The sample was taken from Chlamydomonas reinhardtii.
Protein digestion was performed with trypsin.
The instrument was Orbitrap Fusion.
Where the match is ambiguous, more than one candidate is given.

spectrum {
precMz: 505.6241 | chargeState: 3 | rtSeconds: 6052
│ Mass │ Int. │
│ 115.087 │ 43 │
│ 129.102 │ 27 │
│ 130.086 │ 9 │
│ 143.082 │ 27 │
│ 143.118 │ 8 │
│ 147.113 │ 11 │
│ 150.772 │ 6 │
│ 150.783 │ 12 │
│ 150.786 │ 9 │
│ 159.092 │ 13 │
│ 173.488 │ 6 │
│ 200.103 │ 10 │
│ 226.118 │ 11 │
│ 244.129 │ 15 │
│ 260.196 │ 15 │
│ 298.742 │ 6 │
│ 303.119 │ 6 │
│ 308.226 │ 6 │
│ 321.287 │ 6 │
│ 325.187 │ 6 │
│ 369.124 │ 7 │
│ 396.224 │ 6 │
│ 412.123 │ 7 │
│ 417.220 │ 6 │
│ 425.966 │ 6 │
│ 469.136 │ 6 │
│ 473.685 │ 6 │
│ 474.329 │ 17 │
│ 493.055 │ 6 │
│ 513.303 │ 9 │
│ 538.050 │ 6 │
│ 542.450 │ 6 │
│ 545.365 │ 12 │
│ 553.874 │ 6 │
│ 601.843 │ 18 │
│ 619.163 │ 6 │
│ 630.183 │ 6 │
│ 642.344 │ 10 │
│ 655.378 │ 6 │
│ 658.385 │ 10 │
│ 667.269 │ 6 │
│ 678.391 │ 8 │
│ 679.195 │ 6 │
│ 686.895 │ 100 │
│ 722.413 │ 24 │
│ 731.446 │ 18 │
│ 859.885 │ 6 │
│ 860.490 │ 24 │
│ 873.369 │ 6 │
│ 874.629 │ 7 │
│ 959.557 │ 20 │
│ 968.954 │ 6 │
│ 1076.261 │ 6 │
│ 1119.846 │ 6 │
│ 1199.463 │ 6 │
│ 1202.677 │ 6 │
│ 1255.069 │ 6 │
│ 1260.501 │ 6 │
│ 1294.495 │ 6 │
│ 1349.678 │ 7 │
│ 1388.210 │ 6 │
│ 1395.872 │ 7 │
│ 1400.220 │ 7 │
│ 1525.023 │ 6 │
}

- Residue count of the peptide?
  14 amino acid residues.

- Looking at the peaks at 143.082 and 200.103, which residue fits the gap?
  Spacing 57.021 -> glycine (G), residue mass 57.021.

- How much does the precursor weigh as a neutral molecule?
  1513.850 Da; that is (m/z − 1.00728) times 3.

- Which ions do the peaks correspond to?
  - a_2, 115.087
- y_1-H2O, 129.102
- y_1-NH3, 130.086
- b_2, 143.082
- y_1, 147.113
- imm W, 159.092
- b_3, 200.103
- internal DK, 244.129
- y_2, 260.196
- y_4, 474.329
- y_5, 545.365
- y_10++, 601.843
- b_7, 655.378
- y_11++, 658.385
- y_12++, 686.895
- y_13++, 722.413
- y_6, 731.446
- y_7, 860.490
- y_8, 959.557
- y_10, 1202.677

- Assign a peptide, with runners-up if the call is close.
  AAGLDKVEWATLLK (almost certain, 99%)

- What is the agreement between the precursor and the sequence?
  The mass error is 0.0 ppm, as the calculated m/z is 505.6241.

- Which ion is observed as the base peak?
  The identity of the m/z 686.895 peak is y_12++: the last 12 residues (GLDKVEWATLLK), charge 2+.